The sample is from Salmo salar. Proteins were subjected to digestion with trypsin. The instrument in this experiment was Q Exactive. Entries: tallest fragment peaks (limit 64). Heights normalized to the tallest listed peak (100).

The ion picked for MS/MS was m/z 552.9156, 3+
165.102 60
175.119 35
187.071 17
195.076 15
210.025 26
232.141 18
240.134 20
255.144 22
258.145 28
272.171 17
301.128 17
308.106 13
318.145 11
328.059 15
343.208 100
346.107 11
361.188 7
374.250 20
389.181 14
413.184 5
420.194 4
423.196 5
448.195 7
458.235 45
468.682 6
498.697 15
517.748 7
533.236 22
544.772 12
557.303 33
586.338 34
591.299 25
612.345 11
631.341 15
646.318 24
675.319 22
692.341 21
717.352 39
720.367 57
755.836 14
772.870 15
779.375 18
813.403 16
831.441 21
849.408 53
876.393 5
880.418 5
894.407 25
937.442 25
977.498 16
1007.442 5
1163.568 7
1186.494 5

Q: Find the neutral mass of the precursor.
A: In daltons, 1655.725, from (m/z − 1.00728) × 3.

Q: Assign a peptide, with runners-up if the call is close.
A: FC[Carbamidomethyl]GEGEKEYVDAPR (confidence 99%)

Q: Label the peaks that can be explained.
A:
| m/z | ion |
|---|---|
| 175.119 | y1 |
| 272.171 | y2 |
| 343.208 | y3 |
| 458.235 | y4 |
| 557.303 | y5 |
| 720.367 | y6 |
| 849.408 | y7 |
| 977.498 | y8 |
| 1163.568 | y10 |
| 675.319 | y12^2 |
| 308.106 | b2 |
| 255.144 | y2-NH3 |
| 544.772 | y9-H2O^2 |

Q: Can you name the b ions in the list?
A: b2.